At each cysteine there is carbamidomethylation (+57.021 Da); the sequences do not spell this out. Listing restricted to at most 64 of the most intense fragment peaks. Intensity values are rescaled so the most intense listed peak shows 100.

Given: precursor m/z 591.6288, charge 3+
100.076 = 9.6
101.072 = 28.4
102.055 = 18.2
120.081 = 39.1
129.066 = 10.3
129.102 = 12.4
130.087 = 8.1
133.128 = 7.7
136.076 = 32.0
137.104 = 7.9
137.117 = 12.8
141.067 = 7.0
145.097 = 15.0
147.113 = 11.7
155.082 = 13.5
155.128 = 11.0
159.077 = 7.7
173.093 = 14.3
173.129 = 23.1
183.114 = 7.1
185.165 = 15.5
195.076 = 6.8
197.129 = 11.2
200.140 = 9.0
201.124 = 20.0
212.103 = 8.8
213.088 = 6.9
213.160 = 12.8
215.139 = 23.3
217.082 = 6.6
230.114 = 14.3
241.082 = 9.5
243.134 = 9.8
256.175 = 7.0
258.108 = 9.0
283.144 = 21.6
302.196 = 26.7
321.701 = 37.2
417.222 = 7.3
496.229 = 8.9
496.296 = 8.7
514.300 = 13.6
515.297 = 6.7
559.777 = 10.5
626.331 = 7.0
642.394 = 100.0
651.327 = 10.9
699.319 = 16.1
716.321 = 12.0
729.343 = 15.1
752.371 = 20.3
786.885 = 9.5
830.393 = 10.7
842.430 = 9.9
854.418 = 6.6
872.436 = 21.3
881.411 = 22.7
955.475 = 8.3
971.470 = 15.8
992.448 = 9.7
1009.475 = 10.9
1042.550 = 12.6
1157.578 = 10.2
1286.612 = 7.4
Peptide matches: {"LSGTQEDGLDDPRLEK": 0.99}
Chemical formula: C73H121N21O30; Calculated mass: 1771.8588 Da; Precursor mass error: +3.2 ppm; Share of listed intensity explained: 37%; Backbone bonds with an ion: 8 of 15; Protein match: Alpha-2-macroglobulin receptor-associated protein (LRPAP1, P30533); Taxon: Homo sapiens; Measured neutral mass: 1771.865 Da; Stretches of unproven order: G3-Q5, G8-L9, P12-E15
Peak labels: {"147.113": "y1+", "642.394": "y5+", "321.701": "y5++", "872.436": "y7+", "1042.550": "y9+", "1157.578": "y10+", "1286.612": "y11+", "786.885": "y14++", "830.393": "y15++", "201.124": "b2+", "129.102": "y1-H2O+", "130.087": "y1-NH3+", "699.319": "y12-NH3++", "183.114": "b2-H2O+", "173.129": "a2+", "101.072": "imm(Q)", "102.055": "imm(E)"}

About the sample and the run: Organism of origin: Homo sapiens. Sample conditions: material: cultured cells; method: SILAC triplex (light, medium, heavy), Q Exactive HCD DDA; mixed cell types: embryonic stem cells, embryonic stem cell-derived MSC, bone marrow-derived MSC; extract: nuclear protein fraction; fraction: 1. MS/MS fragmentation: HCD.